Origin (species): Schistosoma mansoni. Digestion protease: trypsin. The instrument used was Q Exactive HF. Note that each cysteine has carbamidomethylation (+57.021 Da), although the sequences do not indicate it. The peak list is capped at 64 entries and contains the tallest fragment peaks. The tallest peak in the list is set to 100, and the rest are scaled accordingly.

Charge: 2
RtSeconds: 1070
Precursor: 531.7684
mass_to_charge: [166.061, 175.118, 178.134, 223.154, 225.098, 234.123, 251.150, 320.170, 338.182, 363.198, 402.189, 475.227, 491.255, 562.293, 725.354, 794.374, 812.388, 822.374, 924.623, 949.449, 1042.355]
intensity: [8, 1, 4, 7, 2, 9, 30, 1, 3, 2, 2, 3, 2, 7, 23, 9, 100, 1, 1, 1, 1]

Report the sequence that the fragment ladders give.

A neutral mass of 1061.522 Da follows from the precursor at m/z 531.7684 with charge 2+.

Series: y; read from: C-terminus; start: water plus a proton (19.018):
y1 175.118: +156.100 = R
y3 363.198: +188.080 = possibly G + M, or S + T (order not shown)
y4 491.255: +128.057 = Q
y5 562.293: +71.038 = A
y6 725.354: +163.061 = Y
y7 812.388: +87.034 = S
y8 949.449: +137.061 = H
What remains between the final y ion and the whole peptide (MH+)? 113.08 = L/I

In the b series, reading runs from the N-terminus and begins at a proton (1.007):
b2 251.150: +250.143 = possibly H + L/I (order not shown)
b3 338.182: +87.032 = S

So far the sequence reads LHSYAQ[gap 188.080]R, with masses in place of the unread parts. Each L may be isoleucine.

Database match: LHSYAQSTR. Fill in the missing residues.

The gap of 188.080 is ST, calculated 188.080.
Total: 1061.525 Da calculated, 1061.522 Da from the precursor.

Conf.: 0.99
Fragment assignments:
812.388	y7
251.150	b2
725.354	y6
794.374	y7-H2O
223.154	a2
562.293	y5
338.182	b3
475.227	y8²⁺
225.098	internal HS
363.198	y3
491.255	y4
175.118	y1
320.170	b3-H2O
949.449	y8